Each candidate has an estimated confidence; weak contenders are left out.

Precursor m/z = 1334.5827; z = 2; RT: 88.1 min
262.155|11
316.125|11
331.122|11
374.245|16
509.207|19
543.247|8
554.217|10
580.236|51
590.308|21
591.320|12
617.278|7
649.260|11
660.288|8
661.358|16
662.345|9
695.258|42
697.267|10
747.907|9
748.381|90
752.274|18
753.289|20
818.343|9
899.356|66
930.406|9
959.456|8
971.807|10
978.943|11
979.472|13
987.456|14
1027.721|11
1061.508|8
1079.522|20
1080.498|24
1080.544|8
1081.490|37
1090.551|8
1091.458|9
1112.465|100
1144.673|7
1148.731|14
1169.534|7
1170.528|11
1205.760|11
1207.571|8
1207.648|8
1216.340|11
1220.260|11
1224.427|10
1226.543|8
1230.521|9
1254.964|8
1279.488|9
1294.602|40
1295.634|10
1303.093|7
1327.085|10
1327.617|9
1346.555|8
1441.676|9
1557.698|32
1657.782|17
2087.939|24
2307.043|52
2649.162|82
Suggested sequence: (pyro)-QSYFADGFNVDFSQTTESADTINK (confidence 99%)
Elemental formula: C117H166N28O44; Precursor mass error: -3.9 ppm; Backbone bonds with an ion: 15 of 23; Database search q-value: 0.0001; Protein match: Thyroxine-binding globulin (LOC116057271, A0A8D0AQL3); Position in protein: 173-196
Assignments:
mz,ion
374.245,y3
509.207,b4
580.236,b5
590.308,y5
661.358,y6
695.258,b6
748.381,y7
752.274,b7
899.356,b8
978.943,y18-17(2+)
987.456,y18(2+)
1061.508,y10-18
1079.522,y10
1080.498,y20(2+)
1112.465,b10
1207.571,y11
1226.543,y22-18(2+)
1294.602,y12
1441.676,y13
2307.043,y21

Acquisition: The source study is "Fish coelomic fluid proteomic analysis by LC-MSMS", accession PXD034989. The enzyme used for digestion was trypsin. Acquired on timsTOF Pro.